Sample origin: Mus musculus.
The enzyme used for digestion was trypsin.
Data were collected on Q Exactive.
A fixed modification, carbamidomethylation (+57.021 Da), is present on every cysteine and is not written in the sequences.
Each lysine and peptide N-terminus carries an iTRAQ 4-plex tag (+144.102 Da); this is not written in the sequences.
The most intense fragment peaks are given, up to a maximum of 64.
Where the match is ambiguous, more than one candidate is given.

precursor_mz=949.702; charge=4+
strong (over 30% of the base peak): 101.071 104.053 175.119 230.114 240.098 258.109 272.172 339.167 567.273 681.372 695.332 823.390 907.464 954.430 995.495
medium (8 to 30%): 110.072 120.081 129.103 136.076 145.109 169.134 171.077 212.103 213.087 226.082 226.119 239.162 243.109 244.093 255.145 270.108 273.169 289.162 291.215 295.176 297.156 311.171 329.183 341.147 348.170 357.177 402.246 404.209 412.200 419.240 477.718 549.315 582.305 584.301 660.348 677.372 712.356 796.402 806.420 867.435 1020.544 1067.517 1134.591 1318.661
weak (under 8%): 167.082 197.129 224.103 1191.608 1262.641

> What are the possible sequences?
QMYQQMLLEGGVNQEDGPDQQQNLTEQFLNR
Confidence: confident, 99%

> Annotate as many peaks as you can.
175.119 -> y1; 289.162 -> y2; 402.246 -> y3; 549.315 -> y4; 677.372 -> y5; 806.420 -> y6; 907.464 -> y7; 1020.544 -> y8; 1134.591 -> y9; 1262.641 -> y10; 273.169 -> b1; 404.209 -> b2; 567.273 -> b3; 695.332 -> b4; 823.390 -> b5; 954.430 -> b6; 1067.517 -> b7; 660.348 -> y5-17; 213.087 -> internal PD; 230.114 -> internal QE-28; 240.098 -> internal QE-18; 243.109 -> internal NQ; 244.093 -> internal DQ; 258.109 -> internal QE; 270.108 -> internal DGP; 311.171 -> internal NLT-18; 329.183 -> internal NLT; 341.147 -> internal PDQ; 357.177 -> internal LEGG; 101.071 -> imm Q; 104.053 -> imm M; 120.081 -> imm F; 136.076 -> imm Y; 145.109 -> tag ion